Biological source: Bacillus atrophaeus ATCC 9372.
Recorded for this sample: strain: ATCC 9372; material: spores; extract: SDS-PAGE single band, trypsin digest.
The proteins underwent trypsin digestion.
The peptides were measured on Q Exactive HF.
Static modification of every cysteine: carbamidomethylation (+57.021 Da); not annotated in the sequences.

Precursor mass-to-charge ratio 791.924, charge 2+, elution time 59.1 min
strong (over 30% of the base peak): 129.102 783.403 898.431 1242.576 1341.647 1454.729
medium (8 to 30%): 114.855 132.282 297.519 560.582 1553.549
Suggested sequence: KLVGSSIDYTSVGTR (fairly confident, 90%)
Mods: none | Formula: C68H115N19O24 | Calculated monoisotopic mass: 1581.8362 Da | Matched intensity: 51% | Bonds covered: 4 of 14 | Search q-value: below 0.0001 | Neutral mass: 1581.833 Da
Peak identities: 1242.576 y12; 1341.647 y13; 783.403 y7; 1454.729 y14